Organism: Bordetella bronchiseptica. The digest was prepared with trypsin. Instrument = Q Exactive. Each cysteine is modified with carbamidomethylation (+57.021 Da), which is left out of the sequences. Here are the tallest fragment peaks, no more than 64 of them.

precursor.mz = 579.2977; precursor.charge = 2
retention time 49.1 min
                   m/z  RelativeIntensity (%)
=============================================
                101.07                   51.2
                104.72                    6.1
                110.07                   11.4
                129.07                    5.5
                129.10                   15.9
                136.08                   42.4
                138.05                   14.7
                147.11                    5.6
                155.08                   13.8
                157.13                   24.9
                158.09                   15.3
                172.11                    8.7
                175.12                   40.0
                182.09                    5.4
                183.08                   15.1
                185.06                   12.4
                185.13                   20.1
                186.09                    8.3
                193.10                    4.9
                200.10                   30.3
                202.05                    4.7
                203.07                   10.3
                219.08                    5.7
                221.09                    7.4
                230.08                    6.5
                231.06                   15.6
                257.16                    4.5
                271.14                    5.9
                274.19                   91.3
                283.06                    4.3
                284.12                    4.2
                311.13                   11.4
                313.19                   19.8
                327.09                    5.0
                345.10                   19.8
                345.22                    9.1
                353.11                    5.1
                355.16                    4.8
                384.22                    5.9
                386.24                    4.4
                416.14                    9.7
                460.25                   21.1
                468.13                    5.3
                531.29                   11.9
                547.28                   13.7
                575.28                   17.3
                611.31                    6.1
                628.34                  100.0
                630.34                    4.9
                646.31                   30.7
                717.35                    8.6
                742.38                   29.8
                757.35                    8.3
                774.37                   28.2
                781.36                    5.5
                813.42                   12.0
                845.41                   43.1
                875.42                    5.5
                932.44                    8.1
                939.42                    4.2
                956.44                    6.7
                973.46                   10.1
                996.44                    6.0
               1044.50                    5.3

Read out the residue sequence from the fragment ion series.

Charge 2+ and m/z 579.2977 put the neutral mass of the precursor at 1156.581 Da.

From a start of water plus a proton (19.018), the y ions read from the C-terminal end:
y1 175.12: +156.10 = R
y2 274.19: +99.07 = V
y? 460.25: +186.06 = possibly W, or A + D, or E + G
y? 575.28: +115.03 = D
y? 646.31: +71.03 = A
y? 774.37: +128.06 = Q
y? 845.41: +71.04 = A
y? 973.46: +128.05 = Q
y? 1044.50: +71.04 = A
Going from the last y ion to the whole peptide (MH+): 113.09 = L/I

b ions in order from the N-terminus, measured from a proton (1.007):
b2 185.13: +184.12 = possibly A + L/I
b3 313.19: +128.06 = Q
b4 384.22: +71.03 = A

These singly charged ions give only part of the sequence: LAQAQAD<gap 186.06>VR. L is written for L/I.

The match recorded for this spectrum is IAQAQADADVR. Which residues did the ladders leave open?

Gap 186.06 -> AD (186.064)
Calculated mass 1156.584 Da; observed 1156.581 Da.

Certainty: 0.99
Peak assignments:
ion	m/z
imm Q	101.07
a2	157.13
y1-NH3	158.09
y1	175.12
b2	185.13
y2-NH3	257.16
int AQA	271.14
y2	274.19
b3	313.19
b4	384.22
y4	460.25
y5	575.28
y6	646.31
y7-NH3	757.35
y7	774.37
y8	845.41
y9-NH3	956.44
y9	973.46
y10	1044.50
Further peaks fit a co-eluting peptide: DDNANPGEAVR (2+, m/z 579.26): b2 231.06, b3 345.10, y3 345.22, b4 416.14, y5 531.29, y6 628.34, y7 742.38, y8 813.42